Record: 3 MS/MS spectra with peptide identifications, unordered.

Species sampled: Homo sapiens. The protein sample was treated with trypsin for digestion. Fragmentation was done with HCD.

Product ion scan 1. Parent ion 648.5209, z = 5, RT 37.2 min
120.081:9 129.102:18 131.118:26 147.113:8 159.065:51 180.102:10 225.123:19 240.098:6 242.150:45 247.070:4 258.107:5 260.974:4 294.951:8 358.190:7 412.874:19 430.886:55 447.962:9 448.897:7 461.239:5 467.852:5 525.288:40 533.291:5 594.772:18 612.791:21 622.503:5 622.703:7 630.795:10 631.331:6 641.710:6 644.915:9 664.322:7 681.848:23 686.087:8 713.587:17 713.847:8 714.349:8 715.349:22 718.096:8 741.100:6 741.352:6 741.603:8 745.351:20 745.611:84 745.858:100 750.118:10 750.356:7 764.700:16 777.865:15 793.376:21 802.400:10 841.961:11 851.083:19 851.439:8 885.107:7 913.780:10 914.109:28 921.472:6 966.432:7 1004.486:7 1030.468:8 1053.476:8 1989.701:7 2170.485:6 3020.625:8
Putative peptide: LQQESTFLFHGNKTEDTPDKKMEVASEK via the M+1 peak (confidence 0.90)
Theoretical neutral mass: 3236.5660 Da
Cleavages seen: 11 of 27
Protein match: Nuclear pore complex protein Nup50 (NUP50, Q9UKX7)
Precursor neutral mass: 3237.568 Da (M+1 peak)
Order not fixed by the main ion series: L1-Q2, Q3-E4, S5-T6, F7-F9, H10-D16, P18-D19, M22-E23, V24-E27
Peak assignments: 120.081 [imm. F]; 129.102 [y1-H2O]; 147.113 [y1]; 225.123 [b2-NH3]; 242.150 [b2]; 461.239 [y8²⁺]; 525.288 [y9²⁺]; 533.291 [y5]; 631.331 [y11²⁺]; 644.915 [prec-NH3⁵⁺]; 681.848 [y12²⁺]; 715.349 [y19³⁺]; 793.376 [y7]; 851.083 [y22³⁺]; 913.780 [y24³⁺]; 914.109 [y24³⁺+i]; 921.472 [y8]

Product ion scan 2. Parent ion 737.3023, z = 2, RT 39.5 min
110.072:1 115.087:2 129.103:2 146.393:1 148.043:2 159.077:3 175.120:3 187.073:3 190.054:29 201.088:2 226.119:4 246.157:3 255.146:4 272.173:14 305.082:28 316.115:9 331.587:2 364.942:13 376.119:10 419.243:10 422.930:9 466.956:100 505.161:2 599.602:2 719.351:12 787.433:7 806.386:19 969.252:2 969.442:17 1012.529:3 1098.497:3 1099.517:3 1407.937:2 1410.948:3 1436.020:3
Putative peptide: (ac)-M(ox)DAEYSGNEFPR (confidence 0.99)
Theoretical neutral mass: 1472.5878 Da
Cleavages seen: 9 of 11
Protein match: Outer dense fiber protein 4 (ODF4, Q2M2E3)
Precursor neutral mass: 1472.590 Da
Order not fixed by the main ion series: G7-E9
Peak assignments: 159.077 [int DA-CO]; 175.120 [y1]; 187.073 [int DA]; 190.054 [b1]; 201.088 [int AE]; 255.146 [y2-NH3]; 272.173 [y2]; 305.082 [b2]; 316.115 [int DAE]; 376.119 [b3]; 419.243 [y3]; 505.161 [b4]; 719.351 [y6]; 806.386 [y7]; 969.442 [y8]; 1098.497 [y9]

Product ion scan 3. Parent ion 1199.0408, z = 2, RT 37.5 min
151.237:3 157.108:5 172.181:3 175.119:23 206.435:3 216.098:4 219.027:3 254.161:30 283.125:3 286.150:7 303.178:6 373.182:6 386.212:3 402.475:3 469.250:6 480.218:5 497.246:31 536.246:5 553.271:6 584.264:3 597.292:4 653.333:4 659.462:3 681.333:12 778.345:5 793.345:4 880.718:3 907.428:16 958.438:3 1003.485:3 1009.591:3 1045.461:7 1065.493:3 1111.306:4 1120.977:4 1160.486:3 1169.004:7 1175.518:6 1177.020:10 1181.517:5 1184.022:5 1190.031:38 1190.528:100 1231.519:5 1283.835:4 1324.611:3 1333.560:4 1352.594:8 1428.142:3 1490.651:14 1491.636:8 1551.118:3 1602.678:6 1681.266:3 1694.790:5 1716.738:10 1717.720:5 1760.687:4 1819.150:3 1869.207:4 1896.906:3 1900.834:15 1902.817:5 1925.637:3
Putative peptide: RPGGEPSPEGTTGQ(deam)SYNQYSQR (confidence 0.99)
Theoretical neutral mass: 2396.0629 Da
Cleavages seen: 14 of 21
Protein match: Fibronectin (FN1, P02751)
Precursor neutral mass: 2396.067 Da
Order not fixed by the main ion series: G3-E5, P6-S7, P8-E9, G10-T11, G13-Q14, Y19-S20
Peak assignments: 157.108 [y1-H2O]; 175.119 [y1]; 216.098 [int SQ]; 254.161 [b2]; 286.150 [y2-NH3]; 303.178 [y2]; 373.182 [y3-NH3]; 469.250 [a5]; 480.218 [b5-NH3]; 497.246 [b5]; 536.246 [y4-NH3]; 553.271 [y4]; 653.333 [a7]; 681.333 [b7]; 778.345 [y6-NH3]; 793.345 [b16-NH3²⁺]; 907.428 [b9]; 958.438 [y7]; 1045.461 [y8]; 1065.493 [b11]; 1120.977 [y21²⁺]; 1190.031 [prec-H2O²⁺]; 1190.528 [prec-NH3²⁺]; 1231.519 [y10]; 1324.611 [a14]; 1352.594 [b14]; 1490.651 [y13]; 1602.678 [b16]; 1716.738 [b17]; 1900.834 [y17]